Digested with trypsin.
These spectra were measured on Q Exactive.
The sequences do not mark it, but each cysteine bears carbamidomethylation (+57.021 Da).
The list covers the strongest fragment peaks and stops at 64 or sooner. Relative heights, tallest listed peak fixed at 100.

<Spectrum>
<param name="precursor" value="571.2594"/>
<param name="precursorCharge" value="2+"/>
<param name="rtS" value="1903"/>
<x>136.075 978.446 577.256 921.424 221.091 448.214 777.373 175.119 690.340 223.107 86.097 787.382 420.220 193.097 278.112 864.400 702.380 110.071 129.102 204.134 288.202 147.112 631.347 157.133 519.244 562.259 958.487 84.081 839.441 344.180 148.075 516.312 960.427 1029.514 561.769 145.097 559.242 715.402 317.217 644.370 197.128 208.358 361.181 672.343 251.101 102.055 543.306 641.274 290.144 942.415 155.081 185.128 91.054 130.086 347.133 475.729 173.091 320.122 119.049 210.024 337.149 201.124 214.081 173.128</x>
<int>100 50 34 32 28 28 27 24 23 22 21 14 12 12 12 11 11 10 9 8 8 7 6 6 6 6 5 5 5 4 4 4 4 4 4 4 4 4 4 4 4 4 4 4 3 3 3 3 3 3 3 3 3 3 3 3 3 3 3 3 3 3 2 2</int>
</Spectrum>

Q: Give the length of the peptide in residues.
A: 11 residues long.

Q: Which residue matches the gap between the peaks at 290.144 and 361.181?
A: A residue mass of 71.037, that of alanine (A), matches the observed gap of 71.037.

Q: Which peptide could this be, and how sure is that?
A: YGGSSLESADR (0.99)

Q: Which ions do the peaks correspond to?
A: Imm-Y = 136.075, y10 = 978.446, y5 = 577.256, y9 = 921.424, b2 = 221.091, y4 = 448.214, y7 = 777.373, y1 = 175.119, y6 = 690.340, Imm-L/I = 86.097, a2 = 193.097, b3 = 278.112, y8 = 864.400, y10-H2O = 960.427, y5-H2O = 559.242, y3 = 361.181, Imm-E = 102.055, y2 = 290.144, b4-H2O = 347.133, int. SL = 201.124, int. SL-CO = 173.128

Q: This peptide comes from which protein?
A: Aspartokinase (RAM_45575, A0A9R0UE65), residues 8 to 18.

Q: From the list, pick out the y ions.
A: y1, y2, y3, y4, y5, y6, y7, y8, y9 and y10.